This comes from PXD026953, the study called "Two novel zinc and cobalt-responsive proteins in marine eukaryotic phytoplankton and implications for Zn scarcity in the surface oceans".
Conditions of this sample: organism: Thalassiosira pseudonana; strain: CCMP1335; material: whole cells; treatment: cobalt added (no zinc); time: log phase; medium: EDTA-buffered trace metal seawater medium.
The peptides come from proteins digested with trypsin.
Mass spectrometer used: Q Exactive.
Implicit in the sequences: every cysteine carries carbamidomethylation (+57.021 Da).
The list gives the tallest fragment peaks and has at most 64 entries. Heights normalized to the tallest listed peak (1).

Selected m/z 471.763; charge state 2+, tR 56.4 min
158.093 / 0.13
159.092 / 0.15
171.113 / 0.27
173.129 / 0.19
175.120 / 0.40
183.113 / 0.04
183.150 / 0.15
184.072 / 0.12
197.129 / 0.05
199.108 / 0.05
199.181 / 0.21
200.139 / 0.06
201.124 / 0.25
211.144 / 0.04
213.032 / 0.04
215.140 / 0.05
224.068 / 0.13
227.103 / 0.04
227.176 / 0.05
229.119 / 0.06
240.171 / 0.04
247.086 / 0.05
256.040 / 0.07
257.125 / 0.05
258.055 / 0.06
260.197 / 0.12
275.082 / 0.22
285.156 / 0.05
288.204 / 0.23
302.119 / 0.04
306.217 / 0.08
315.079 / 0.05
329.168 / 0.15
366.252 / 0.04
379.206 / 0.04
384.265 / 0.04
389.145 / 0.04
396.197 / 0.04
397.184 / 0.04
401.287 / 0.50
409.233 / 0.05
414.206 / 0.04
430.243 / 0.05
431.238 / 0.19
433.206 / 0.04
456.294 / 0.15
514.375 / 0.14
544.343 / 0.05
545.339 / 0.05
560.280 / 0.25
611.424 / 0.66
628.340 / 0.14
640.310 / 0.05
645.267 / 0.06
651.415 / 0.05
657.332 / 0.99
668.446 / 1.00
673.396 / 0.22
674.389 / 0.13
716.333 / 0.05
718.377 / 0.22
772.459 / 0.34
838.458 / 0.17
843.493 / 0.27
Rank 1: NCGPILIR
Confidence: 99%
Molecular formula: C40H71N13O11S | Intensity explained: 37% | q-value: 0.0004 | Precursor neutral mass: 941.511 Da | Residues whose order the peaks leave open: N1-C2
Assignments:
158.093 / 0.13 [y(1)-NH3]
159.092 / 0.15 [n/a]
171.113 / 0.27 [n/a]
173.129 / 0.19 [n/a]
175.120 / 0.40 [y(1)]
183.113 / 0.04 [n/a]
183.150 / 0.15 [n/a]
184.072 / 0.12 [n/a]
197.129 / 0.05 [n/a]
199.108 / 0.05 [n/a]
199.181 / 0.21 [n/a]
200.139 / 0.06 [n/a]
201.124 / 0.25 [n/a]
211.144 / 0.04 [n/a]
213.032 / 0.04 [n/a]
215.140 / 0.05 [n/a]
224.068 / 0.13 [n/a]
227.103 / 0.04 [n/a]
227.176 / 0.05 [n/a]
229.119 / 0.06 [n/a]
240.171 / 0.04 [n/a]
247.086 / 0.05 [a(2)]
256.040 / 0.07 [n/a]
257.125 / 0.05 [n/a]
258.055 / 0.06 [b(2)-NH3]
260.197 / 0.12 [n/a]
275.082 / 0.22 [b(2)]
285.156 / 0.05 [n/a]
288.204 / 0.23 [y(2)]
302.119 / 0.04 [n/a]
306.217 / 0.08 [y(5)^2]
315.079 / 0.05 [b(3)-NH3]
329.168 / 0.15 [n/a]
366.252 / 0.04 [n/a]
379.206 / 0.04 [n/a]
384.265 / 0.04 [y(3)-NH3]
389.145 / 0.04 [n/a]
396.197 / 0.04 [n/a]
397.184 / 0.04 [n/a]
401.287 / 0.50 [y(3)]
409.233 / 0.05 [n/a]
414.206 / 0.04 [n/a]
430.243 / 0.05 [n/a]
431.238 / 0.19 [n/a]
433.206 / 0.04 [n/a]
456.294 / 0.15 [n/a]
514.375 / 0.14 [y(4)]
544.343 / 0.05 [n/a]
545.339 / 0.05 [n/a]
560.280 / 0.25 [n/a]
611.424 / 0.66 [y(5)]
628.340 / 0.14 [n/a]
640.310 / 0.05 [n/a]
645.267 / 0.06 [n/a]
651.415 / 0.05 [y(6)-NH3]
657.332 / 0.99 [n/a]
668.446 / 1.00 [y(6)]
673.396 / 0.22 [n/a]
674.389 / 0.13 [n/a]
716.333 / 0.05 [n/a]
718.377 / 0.22 [n/a]
772.459 / 0.34 [n/a]
838.458 / 0.17 [n/a]
843.493 / 0.27 [n/a]